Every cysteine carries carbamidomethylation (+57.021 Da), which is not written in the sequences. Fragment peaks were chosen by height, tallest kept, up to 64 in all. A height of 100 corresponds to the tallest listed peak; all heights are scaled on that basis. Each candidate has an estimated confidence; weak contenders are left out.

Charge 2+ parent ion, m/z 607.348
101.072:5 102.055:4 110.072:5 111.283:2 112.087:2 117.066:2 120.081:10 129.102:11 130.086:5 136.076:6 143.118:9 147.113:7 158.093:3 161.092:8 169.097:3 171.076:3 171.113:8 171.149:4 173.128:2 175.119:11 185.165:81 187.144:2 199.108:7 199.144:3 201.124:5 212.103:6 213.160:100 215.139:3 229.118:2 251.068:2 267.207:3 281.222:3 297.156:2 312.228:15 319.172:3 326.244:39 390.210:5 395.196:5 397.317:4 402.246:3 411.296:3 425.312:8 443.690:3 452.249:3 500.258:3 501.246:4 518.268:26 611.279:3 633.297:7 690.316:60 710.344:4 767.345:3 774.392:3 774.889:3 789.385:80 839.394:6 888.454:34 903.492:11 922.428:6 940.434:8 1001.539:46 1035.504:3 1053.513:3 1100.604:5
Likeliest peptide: IVLVVGDQAGSR (99%)
Modifications: none
Chemical formula: C52H92N16O17
Calculated monoisotopic mass: 1212.6826 Da
Backbone bonds with an ion: 10 of 11
Source protein: NAD(P)-binding domain-containing protein (D9Q98_000565, A0A9D4TYC5)
Species: Chlorella vulgaris
Fragment assignments:
imm. Q 101.07
imm. R-NH3 112.09
y1-NH3 158.09
int(VV-CO) 171.15
y1 175.12
a2 185.17
int(VV) 199.14
b2 213.16
int(VLV) 312.23
y3 319.17
b3 326.24
y4 390.21
y8++ 395.20
a4 397.32
int(VLVV) 411.30
b4 425.31
y5-H2O 500.26
y5-NH3 501.25
y5 518.27
y6 633.30
y7 690.32
y8 789.39
y9 888.45
y10 1001.54
y11 1100.60

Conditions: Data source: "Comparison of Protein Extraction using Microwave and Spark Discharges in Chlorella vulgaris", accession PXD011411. The sample was taken from Chlorella vulgaris. The sample: material: whole cells; treatment: spark discharge; extract: pellet; time: directly processed. Digest: trypsin. Instrument and fragmentation method: Q Exactive, HCD.